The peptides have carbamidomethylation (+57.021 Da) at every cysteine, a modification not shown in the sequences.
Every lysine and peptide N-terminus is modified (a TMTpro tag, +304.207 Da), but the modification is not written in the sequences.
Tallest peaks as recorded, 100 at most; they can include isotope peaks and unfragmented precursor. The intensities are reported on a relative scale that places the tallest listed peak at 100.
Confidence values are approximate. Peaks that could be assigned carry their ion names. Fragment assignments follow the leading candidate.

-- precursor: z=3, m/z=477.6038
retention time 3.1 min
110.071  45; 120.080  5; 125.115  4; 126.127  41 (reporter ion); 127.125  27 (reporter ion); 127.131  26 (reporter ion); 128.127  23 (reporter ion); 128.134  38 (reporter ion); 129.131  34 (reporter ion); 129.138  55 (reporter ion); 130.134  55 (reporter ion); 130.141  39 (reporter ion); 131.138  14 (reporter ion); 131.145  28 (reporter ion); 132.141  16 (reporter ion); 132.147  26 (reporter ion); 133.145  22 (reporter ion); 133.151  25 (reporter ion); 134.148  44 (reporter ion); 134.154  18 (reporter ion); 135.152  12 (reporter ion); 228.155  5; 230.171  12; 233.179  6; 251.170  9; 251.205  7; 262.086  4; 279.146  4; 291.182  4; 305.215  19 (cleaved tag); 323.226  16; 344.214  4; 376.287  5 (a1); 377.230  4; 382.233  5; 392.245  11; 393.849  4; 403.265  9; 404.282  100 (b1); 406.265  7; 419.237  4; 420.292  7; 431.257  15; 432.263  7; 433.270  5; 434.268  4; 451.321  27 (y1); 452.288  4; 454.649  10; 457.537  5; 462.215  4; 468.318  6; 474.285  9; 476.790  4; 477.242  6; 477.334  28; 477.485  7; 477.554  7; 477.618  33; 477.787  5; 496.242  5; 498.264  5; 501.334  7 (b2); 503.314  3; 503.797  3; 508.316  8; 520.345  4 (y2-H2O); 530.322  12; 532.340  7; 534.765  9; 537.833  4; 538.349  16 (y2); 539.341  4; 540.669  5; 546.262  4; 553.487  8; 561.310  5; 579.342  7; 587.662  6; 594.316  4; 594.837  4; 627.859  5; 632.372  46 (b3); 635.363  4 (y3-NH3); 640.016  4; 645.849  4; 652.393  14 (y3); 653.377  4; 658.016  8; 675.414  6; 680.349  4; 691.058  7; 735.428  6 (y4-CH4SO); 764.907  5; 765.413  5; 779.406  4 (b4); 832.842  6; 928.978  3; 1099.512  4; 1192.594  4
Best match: VPMM[Oxidation]NSK
Confidence in the match: 98%
Modified residues: oxidation on M4 | Calculated monoisotopic mass: 1429.7918 Da | Matched intensity: 61% | From protein: Plasma protease C1 inhibitor (SERPING1, P05155) | Position in protein: 322-328 | Species: Homo sapiens | Stretches of unproven order: none

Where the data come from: The sample was sourced from Homo sapiens. Sample details: run type: fraction series; material: spinal cord tissue; extract: high-pH reversed-phase peptide fraction; fraction: 24. The digesting enzyme was trypsin. Instrument = Orbitrap Astral; fragmentation = HCD.